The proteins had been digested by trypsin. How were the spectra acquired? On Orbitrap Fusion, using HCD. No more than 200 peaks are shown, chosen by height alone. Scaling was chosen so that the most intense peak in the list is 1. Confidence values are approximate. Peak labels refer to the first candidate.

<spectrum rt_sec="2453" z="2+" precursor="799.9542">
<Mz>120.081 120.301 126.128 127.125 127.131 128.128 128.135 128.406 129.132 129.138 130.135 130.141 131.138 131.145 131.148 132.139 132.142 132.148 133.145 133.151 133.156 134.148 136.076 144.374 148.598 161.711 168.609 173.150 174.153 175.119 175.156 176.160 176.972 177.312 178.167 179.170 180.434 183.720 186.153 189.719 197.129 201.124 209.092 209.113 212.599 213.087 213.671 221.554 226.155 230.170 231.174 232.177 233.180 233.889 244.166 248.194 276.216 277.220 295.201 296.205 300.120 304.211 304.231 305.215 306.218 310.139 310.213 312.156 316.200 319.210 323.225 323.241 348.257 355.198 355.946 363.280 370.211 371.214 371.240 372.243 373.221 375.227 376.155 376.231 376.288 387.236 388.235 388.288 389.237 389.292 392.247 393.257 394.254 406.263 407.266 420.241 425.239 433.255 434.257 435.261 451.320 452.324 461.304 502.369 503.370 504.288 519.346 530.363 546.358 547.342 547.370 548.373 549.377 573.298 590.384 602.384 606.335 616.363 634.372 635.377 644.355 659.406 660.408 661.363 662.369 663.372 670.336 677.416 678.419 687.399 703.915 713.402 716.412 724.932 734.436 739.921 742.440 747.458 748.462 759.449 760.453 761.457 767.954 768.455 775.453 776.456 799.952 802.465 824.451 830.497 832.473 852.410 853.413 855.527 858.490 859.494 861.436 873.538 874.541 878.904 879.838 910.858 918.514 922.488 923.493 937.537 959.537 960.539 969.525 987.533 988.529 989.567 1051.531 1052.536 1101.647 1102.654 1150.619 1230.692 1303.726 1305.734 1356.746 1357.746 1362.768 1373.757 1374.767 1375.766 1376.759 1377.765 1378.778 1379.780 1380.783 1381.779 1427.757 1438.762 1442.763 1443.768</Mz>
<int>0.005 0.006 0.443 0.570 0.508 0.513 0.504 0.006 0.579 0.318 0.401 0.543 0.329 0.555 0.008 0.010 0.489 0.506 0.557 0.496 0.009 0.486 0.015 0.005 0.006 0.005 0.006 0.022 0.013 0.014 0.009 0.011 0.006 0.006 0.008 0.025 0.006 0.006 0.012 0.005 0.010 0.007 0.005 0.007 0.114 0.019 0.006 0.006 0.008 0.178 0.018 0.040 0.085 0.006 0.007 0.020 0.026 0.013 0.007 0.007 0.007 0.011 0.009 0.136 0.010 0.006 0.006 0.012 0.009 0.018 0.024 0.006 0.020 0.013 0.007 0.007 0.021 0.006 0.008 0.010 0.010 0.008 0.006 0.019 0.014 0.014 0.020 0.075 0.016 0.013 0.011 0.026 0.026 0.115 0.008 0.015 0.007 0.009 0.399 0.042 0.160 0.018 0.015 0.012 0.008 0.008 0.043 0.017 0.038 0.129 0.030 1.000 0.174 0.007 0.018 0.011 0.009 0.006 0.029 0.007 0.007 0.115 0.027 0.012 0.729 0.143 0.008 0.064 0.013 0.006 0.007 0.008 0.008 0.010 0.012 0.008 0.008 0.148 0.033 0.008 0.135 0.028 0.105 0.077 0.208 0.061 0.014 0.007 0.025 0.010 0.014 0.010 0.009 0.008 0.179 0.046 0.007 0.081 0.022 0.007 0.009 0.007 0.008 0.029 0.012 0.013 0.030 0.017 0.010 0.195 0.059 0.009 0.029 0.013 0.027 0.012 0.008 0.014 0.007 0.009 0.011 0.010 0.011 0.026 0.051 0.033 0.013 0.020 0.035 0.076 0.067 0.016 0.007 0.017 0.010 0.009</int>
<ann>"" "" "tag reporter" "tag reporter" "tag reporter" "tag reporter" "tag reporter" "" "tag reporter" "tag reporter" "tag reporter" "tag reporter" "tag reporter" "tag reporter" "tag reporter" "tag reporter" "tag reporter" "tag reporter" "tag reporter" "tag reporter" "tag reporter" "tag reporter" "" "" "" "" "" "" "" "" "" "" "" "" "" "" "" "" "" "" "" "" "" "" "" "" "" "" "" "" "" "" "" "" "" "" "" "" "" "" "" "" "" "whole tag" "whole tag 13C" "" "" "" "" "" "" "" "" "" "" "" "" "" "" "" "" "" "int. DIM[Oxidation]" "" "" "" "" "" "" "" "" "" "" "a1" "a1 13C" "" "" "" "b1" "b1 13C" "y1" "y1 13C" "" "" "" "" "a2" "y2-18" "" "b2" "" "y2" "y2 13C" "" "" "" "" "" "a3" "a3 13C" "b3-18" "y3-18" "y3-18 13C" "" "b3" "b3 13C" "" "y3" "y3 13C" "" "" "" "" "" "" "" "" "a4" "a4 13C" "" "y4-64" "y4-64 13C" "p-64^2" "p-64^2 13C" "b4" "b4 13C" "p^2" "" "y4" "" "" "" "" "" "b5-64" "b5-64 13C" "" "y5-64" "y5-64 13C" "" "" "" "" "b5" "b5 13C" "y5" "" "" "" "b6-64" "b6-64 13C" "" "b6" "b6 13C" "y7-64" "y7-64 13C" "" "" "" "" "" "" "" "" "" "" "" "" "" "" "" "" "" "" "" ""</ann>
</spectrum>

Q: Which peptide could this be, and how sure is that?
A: [TMTpro]-ELDIM[Oxidation]EPK[TMTpro] (prob. 0.99)